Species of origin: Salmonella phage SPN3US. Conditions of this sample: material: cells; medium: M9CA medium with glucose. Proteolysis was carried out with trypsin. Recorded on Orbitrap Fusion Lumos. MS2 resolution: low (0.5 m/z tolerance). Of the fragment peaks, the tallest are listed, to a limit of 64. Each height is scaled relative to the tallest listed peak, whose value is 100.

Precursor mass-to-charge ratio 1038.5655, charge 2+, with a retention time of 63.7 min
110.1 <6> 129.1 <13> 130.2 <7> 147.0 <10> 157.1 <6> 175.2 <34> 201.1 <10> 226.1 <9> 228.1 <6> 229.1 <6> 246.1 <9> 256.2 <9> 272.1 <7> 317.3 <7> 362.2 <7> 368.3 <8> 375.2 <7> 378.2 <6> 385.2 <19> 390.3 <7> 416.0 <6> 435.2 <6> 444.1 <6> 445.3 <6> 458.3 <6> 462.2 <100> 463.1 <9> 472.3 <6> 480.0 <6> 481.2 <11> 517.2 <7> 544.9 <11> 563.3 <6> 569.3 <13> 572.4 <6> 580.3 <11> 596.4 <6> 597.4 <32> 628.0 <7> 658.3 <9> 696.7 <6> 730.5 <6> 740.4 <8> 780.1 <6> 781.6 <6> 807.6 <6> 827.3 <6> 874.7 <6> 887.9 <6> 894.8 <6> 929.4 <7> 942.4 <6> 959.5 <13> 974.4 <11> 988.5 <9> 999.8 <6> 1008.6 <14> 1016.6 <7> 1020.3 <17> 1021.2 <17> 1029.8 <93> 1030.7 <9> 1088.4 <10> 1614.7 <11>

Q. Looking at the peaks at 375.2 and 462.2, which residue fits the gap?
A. The residue matching the gap of 87.0 is serine (S), residue mass 87.0.

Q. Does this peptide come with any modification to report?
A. Modifications to report: none.

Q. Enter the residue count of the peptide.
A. 18 residues long.

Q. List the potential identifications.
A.
1. RVELVPQHELNIADSSLR (secure)

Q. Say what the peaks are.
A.
110.1 imm H
129.1 a1
157.1 y1-H2O
175.2 y1
228.1 a2
256.2 b2
368.3 b3-NH3
375.2 y3
385.2 b3
462.2 y4
463.1 y4 M+1
481.2 b4-NH3
544.9 b9^2+
569.3 a5
580.3 b5-NH3
597.4 b5
628.0 y11^2+
658.3 b11^2+
740.4 y13^2+
959.5 b8
988.5 y9
1029.8 precursor-H2O^2+
1088.4 b9

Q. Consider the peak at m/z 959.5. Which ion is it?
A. m/z 959.5 is due to b8, that is, the first 8 residues (RVELVPQH), charge 1+.

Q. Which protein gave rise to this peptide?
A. Uncharacterized protein (SPN3US_0089, G5DEI2), residues 21 to 38.